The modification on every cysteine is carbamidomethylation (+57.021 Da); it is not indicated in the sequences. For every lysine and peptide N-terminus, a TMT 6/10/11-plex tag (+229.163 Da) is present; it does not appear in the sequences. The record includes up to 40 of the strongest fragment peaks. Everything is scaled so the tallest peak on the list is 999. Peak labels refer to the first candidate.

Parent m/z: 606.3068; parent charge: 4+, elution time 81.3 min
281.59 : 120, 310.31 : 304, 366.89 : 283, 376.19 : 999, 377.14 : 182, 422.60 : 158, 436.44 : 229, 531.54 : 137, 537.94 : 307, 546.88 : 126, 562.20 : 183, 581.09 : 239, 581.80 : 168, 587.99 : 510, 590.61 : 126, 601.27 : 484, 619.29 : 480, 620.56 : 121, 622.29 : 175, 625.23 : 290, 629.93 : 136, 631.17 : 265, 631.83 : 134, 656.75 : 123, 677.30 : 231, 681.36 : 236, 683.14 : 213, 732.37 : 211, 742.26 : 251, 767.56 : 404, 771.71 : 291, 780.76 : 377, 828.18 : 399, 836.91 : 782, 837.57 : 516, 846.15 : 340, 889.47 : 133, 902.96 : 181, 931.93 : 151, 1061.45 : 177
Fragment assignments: 376.19 y1 +K, 601.27 y4 +GN[-17.0265]A, 732.37 y5 +M, 366.89 y5++, 537.94 y9++, 581.09 y10++ +S, 625.23 y11++ +S, 681.36 y12++ +L, 767.56 y14++ +GD, 742.26 b4, 889.47 b5 +F, 1061.45 b7 +GD, 631.17 b9++ +LS, 846.15 b14++, 622.29 b9-H2O++, 836.91 b14-H2O++, 377.14 y1 iso1
Suggested sequence: YFDSFGDLSSASAIMGN[-17.0265]AK
Posterior probability: 70%
Next best: none of these (prob. 30%)

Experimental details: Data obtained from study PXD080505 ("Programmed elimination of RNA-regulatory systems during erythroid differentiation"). Organisms in this study: Homo sapiens and Mus musculus. The study asks how the CTLH (GID) ubiquitin ligase complex, directed by YPEL5, eliminates RNA-regulatory proteins during late erythropoiesis. These runs are the 12 basic reversed-phase fractions of one TMT-multiplexed proteomics experiment on sorted blood reticulocytes, apparently comparing mice deficient in UBE2H or MAEA (CTLH pathway components) with controls. Experimental condition: material: sorted blood reticulocytes; method: TMT multiplexed, SPS-MS3 with FAIMS; fraction: BPRP fraction 09. Proteolytic enzyme: trypsin. Ions fragmented via CID. Expect fragment mass errors of up to 0.5 m/z.